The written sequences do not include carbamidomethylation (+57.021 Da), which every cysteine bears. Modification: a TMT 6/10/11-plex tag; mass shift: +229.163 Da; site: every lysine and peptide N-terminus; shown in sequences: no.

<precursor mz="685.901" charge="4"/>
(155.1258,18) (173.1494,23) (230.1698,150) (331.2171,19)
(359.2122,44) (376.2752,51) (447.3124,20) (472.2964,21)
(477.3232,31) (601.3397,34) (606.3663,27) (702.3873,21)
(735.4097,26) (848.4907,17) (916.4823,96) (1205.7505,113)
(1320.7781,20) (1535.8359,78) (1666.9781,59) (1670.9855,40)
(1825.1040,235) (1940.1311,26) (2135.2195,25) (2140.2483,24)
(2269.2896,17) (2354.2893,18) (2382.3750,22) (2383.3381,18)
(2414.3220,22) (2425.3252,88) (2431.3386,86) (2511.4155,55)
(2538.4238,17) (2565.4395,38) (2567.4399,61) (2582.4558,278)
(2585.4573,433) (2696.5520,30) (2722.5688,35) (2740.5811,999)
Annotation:
parent 2740.5811
y9 1825.1040
intact tag 230.1698
y6 1205.7505
b6 916.4823
b9 1535.8359
y1 376.2752
b1 359.2122
b3 601.3397
y2 477.3232
y3 606.3663
y4 735.4097
y10 1940.1311
b12 2135.2195
y12 2140.2483
y14 2382.3750
b2 472.2964
b4 702.3873
y7 1320.7781
a1 331.2171
y5 848.4907
y13 2269.2896
Proposed peptides:
#1 ELETVDFKDKLEETK: very strong, 99%
Modified residues: only the fixed ones; Calculated mass: 2739.5718 Da; Matched intensity: 61%; Bonds covered: 13 of 14; From protein: Serpin B5 (SERPINB5, P36952); Location: 115-129; Protein's organism: Homo sapiens; Residues the ladder does not order: F7-K8

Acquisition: Sample: Homo sapiens. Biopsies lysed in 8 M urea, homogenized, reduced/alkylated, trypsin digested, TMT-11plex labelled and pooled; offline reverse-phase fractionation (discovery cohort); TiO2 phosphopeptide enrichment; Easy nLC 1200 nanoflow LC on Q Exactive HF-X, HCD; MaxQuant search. The sample: material: esophageal biopsy; multiplexed: Barrett's esophagus, paired adjacent normal and non-Barrett's control biopsies. Proteins were digested with trypsin. Instrument used: Q Exactive HF-X. Fragment m/z values are singly charged equivalents where a charge could be assigned, and as recorded otherwise.